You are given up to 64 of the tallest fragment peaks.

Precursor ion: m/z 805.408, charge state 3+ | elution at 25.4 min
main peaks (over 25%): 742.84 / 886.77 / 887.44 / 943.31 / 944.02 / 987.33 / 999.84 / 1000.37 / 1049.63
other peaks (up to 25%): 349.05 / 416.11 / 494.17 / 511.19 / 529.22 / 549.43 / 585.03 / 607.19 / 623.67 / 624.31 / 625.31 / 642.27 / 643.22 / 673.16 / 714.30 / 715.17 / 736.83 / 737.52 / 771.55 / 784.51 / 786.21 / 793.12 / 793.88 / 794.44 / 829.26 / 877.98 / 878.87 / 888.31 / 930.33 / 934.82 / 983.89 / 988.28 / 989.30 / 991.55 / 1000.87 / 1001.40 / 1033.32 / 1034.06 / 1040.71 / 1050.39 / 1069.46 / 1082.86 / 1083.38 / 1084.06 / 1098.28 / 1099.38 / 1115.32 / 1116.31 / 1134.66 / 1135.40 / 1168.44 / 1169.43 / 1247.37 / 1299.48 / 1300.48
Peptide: TSQVLLPSKDVMQGTDEHVVCK (confidence 99%)
Modifications: none | Elemental formula: C102H172N28O35S2 | Calculated mass: 2413.1981 Da | Intensity explained: 55% | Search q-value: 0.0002 | Source protein: Immunoglobulin heavy constant mu (IGHM, P01871) | Residues: 68-89 | Cleavage: one end was not made by the enzyme
Peaks accounted for: 349.05 is y3, 416.11 is b4, 494.17 is y9^2, 511.19 is b5-H2O, 529.22 is b5, 585.03 is b11^2, 623.67 is y11^2, 624.31 is b6-H2O, 642.27 is b6, 643.22 is b6 M+1, 673.16 is y12^2, 714.30 is y6, 715.17 is y6 M+1, 742.84 is b14^2 or y20^3, 793.88 is b15^2, 829.26 is y7, 877.98 is y16-H2O^2, 886.77 is y16^2, 930.33 is y8, 943.31 is y17^2, 983.89 is b18^2, 987.33 is y9, 988.28 is y9 M+1, 1000.37 is y18^2, 1033.32 is b19^2, 1049.63 is y19^2, 1069.46 is b10, 1083.38 is b20^2, 1115.32 is y10, 1116.31 is y10 M+1, 1134.66 is b21^2, 1168.44 is b11, 1169.43 is b11 M+1, 1299.48 is b12, 1300.48 is b12 M+1

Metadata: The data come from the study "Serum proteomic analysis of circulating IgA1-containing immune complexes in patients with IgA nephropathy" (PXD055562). The sample analysed here came from Homo sapiens. Digestion protease: trypsin. Acquisition was done on LTQ Orbitrap Velos. Fragments were measured at unit resolution, so match them within 0.5 m/z.